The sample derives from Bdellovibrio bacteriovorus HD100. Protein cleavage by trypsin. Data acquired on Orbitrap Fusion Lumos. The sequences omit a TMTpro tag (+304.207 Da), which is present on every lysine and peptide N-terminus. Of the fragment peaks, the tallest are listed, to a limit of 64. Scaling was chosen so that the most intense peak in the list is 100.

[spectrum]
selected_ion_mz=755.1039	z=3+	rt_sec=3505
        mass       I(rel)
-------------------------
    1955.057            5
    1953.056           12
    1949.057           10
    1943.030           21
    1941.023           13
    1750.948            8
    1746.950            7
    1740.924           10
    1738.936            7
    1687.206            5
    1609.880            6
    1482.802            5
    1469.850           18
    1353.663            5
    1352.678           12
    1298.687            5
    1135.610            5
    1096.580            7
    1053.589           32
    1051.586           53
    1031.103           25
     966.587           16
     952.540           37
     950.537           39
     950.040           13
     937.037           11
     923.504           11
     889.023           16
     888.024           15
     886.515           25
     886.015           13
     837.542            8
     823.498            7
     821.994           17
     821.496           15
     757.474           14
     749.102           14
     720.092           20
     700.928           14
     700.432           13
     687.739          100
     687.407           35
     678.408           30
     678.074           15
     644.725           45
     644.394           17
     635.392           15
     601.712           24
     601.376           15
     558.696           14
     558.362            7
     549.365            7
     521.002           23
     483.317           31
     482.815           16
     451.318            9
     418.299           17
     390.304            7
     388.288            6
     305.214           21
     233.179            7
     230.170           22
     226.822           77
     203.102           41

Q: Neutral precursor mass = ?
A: Evaluating 3 × (m/z − 1.00728) gives 2262.290 Da.

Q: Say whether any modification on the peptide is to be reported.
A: The answer is no.

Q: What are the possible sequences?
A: IKDYKIEEEPS
Match probability: 99%

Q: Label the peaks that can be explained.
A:
203.102: y(2)
1135.610: y(7)
1298.687: y(8)
923.504: y(10) 2+
418.299: b(1)
483.317: b(3) 2+
837.542: b(6) 2+
966.587: b(8) 2+
1031.103: b(9) 2+
390.304: a(1)
749.102: precursor-H2O 3+
305.214: whole tag

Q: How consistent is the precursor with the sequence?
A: Compared with the calculated m/z (755.1049), the error amounts to -1.3 ppm.

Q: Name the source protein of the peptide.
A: Transcriptional regulator (dctD, Q6MJ90), residues 442 to 452.

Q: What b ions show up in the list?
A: b1, b3, b6, b8 and b9.

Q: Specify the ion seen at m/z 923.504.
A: m/z 923.504, ion y(10) 2+, the last 10 residues (KDYKIEEEPS), charge 2+.